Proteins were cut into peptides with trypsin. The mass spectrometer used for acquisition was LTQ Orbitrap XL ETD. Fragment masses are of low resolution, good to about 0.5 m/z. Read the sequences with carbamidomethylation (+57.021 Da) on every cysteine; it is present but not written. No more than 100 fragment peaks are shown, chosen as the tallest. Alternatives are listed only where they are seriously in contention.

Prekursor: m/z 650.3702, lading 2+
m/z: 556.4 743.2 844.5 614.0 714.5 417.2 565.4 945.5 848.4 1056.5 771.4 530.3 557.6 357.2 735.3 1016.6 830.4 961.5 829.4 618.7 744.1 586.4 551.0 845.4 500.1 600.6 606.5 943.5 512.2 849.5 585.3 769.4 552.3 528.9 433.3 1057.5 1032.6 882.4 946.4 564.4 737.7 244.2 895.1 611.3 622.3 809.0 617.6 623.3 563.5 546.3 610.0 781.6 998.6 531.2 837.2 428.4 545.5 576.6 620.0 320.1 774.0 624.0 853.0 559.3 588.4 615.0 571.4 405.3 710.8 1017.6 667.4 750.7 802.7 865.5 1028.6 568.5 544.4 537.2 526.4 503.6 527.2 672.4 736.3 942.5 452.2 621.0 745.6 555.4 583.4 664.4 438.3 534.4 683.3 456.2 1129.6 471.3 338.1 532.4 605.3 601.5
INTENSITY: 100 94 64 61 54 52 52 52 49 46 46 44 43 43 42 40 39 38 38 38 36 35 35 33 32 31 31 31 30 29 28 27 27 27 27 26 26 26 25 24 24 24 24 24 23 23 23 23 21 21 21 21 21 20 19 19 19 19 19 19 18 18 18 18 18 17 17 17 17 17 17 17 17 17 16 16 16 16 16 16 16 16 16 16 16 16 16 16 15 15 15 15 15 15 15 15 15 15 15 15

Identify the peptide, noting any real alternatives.
VALATGDLMALPK
Probability: 99%

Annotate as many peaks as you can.
y2 at 244.2; y3 at 357.2; b5-H2O at 438.3; b5 at 456.2; y5 at 559.3; y11²⁺ at 565.4; y6 at 672.4; y7-H2O at 769.4; y8 at 844.5; y8 iso1 at 845.4; b10 at 943.5; y9 at 945.5; y9 iso1 at 946.4; y10 at 1016.6; y10 iso1 at 1017.6; b11 at 1056.5; b11 iso1 at 1057.5; y11 at 1129.6